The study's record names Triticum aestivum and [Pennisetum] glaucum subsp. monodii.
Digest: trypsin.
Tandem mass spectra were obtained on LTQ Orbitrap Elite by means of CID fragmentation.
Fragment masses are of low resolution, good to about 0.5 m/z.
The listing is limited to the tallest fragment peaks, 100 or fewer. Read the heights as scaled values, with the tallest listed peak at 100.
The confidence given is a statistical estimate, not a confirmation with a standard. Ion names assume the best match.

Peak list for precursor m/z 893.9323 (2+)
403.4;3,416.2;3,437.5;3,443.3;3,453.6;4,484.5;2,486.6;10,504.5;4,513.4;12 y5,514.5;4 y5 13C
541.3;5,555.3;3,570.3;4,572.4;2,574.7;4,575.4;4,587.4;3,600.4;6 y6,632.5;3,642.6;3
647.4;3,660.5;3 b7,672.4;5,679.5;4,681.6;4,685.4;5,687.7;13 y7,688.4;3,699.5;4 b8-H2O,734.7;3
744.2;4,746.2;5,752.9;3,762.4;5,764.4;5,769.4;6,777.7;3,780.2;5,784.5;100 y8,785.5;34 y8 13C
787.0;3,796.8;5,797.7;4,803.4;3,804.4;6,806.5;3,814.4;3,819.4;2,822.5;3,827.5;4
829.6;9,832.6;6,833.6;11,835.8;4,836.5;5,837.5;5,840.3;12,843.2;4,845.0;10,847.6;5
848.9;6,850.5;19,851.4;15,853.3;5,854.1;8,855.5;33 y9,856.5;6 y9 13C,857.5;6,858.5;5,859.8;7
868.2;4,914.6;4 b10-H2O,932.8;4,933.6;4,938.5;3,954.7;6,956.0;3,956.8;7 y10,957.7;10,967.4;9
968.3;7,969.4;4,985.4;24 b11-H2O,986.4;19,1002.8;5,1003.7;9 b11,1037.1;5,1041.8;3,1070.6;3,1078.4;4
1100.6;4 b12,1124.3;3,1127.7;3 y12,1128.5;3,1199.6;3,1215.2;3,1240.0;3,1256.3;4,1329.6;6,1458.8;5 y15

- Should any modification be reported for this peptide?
  None to report.

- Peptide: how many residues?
  19 residues.

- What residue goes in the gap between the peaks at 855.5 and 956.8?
  The residue mass of threonine (T) is 101.0, which matches the gap of 101.3.

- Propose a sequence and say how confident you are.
  AGTVEDSGNTAPSSPAGLR - very strong

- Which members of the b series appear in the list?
  b7, b11 and b12.

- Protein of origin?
  CASP-like protein (LOC123144270, A0A3B5Y1A6, Triticum aestivum), residues 2 to 20.